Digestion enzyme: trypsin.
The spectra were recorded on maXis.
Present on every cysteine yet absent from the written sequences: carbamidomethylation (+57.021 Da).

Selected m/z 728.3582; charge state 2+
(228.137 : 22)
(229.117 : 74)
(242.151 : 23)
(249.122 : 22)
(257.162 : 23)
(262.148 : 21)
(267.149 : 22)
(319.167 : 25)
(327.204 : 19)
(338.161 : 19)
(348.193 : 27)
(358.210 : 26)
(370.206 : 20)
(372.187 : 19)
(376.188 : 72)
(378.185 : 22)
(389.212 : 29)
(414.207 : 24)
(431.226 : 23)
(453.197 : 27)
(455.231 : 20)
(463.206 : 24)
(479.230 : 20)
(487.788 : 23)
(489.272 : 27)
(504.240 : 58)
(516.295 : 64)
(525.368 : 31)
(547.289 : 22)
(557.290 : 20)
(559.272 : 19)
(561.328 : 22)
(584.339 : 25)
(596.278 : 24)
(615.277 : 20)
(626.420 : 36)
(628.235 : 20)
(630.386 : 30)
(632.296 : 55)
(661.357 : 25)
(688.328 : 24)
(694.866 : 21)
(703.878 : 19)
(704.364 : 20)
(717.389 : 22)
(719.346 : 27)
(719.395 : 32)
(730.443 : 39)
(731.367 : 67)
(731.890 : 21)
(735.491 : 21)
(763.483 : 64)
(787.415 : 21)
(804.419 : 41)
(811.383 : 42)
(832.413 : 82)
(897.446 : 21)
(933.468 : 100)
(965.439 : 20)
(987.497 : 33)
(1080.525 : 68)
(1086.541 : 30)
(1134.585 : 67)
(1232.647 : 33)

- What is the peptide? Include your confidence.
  {"DLFFTTVQDNQK": "99%"}

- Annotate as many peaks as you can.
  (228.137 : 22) [none]
(229.117 : 74) [b(2)]
(242.151 : 23) [none]
(249.122 : 22) [none]
(257.162 : 23) [y(2)-H2O]
(262.148 : 21) [none]
(267.149 : 22) [none]
(319.167 : 25) [none]
(327.204 : 19) [none]
(338.161 : 19) [none]
(348.193 : 27) [a(3)]
(358.210 : 26) [none]
(370.206 : 20) [none]
(372.187 : 19) [y(3)-NH3]
(376.188 : 72) [b(3)]
(378.185 : 22) [none]
(389.212 : 29) [y(3)]
(414.207 : 24) [none]
(431.226 : 23) [none]
(453.197 : 27) [none]
(455.231 : 20) [none]
(463.206 : 24) [none]
(479.230 : 20) [none]
(487.788 : 23) [none]
(489.272 : 27) [none]
(504.240 : 58) [y(4)]
(516.295 : 64) [none]
(525.368 : 31) [none]
(547.289 : 22) [none]
(557.290 : 20) [none]
(559.272 : 19) [none]
(561.328 : 22) [none]
(584.339 : 25) [none]
(596.278 : 24) [none]
(615.277 : 20) [y(5)-NH3]
(626.420 : 36) [none]
(628.235 : 20) [none]
(630.386 : 30) [none]
(632.296 : 55) [y(5)]
(661.357 : 25) [none]
(688.328 : 24) [none]
(694.866 : 21) [none]
(703.878 : 19) [none]
(704.364 : 20) [none]
(717.389 : 22) [none]
(719.346 : 27) [prec-H2O++]
(719.395 : 32) [none]
(730.443 : 39) [none]
(731.367 : 67) [y(6)]
(731.890 : 21) [none]
(735.491 : 21) [none]
(763.483 : 64) [none]
(787.415 : 21) [none]
(804.419 : 41) [none]
(811.383 : 42) [none]
(832.413 : 82) [y(7)]
(897.446 : 21) [none]
(933.468 : 100) [y(8)]
(965.439 : 20) [none]
(987.497 : 33) [none]
(1080.525 : 68) [y(9)]
(1086.541 : 30) [none]
(1134.585 : 67) [none]
(1232.647 : 33) [none]

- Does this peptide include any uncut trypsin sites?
  Zero missed sites.

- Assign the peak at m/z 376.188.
  Assignment for m/z 376.188: b(3), i.e. the first 3 residues (DLF), charge 1+.